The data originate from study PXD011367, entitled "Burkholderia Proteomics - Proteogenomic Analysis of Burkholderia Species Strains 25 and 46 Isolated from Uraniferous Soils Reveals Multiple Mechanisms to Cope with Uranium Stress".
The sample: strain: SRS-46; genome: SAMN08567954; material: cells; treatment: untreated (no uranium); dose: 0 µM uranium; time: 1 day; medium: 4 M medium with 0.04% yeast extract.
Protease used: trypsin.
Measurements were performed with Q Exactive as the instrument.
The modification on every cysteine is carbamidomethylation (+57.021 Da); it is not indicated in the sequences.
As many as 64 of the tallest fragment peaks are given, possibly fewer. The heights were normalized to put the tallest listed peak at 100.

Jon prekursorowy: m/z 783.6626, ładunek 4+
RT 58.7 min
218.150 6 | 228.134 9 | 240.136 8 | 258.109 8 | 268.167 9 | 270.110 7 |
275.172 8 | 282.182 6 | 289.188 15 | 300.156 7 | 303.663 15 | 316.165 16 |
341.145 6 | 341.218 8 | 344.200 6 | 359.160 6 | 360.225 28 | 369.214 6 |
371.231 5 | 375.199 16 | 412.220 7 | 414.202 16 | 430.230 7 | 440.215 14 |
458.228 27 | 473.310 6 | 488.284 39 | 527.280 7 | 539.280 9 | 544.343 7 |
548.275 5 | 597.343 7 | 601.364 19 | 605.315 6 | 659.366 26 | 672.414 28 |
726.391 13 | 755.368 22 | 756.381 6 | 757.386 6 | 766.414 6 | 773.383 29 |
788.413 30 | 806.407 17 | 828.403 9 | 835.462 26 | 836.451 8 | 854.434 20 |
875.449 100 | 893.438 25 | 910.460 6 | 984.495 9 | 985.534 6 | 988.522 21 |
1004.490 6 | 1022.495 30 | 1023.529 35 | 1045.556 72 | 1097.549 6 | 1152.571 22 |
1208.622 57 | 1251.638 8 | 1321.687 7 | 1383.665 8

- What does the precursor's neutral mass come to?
  The value is 3130.621 Da, the product of (m/z − 1.00728) and 4.

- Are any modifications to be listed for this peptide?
  No modification to report.

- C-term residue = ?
  K (lysine).

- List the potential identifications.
  AVEGTPFAPLAEQMTGPLIYGISEDAIAAAK
Posterior probability: 99%

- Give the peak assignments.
  218.150 [y2], 289.188 [y3], 360.225 [y4], 473.310 [y5], 544.343 [y6], 659.366 [y7], 788.413 [y8], 875.449 [y9], 988.522 [y10], 1045.556 [y11], 1208.622 [y12], 1321.687 [y13], 766.414 [y15++], 300.156 [b3], 458.228 [b5], 773.383 [b8], 836.451 [y17-H2O++], 440.215 [b5-H2O], 755.368 [b8-H2O], 430.230 [a5], 258.109 [internal EQ], 268.167 [internal GPL], 282.182 [internal APL], 316.165 [internal PFA], 369.214 [internal TGPL], 539.280 [internal PLAEQ], 597.343 [internal PFAPLA]

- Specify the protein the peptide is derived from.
  Large ribosomal subunit protein uL10 (rplJ, A0AA88ZB79, Burkholderia cepacia), residues 63 to 93; the same sequence is also encoded elsewhere (other genes: 1).

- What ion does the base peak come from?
  m/z 875.449 is y9: the last 9 residues (SEDAIAAAK), charge 1+.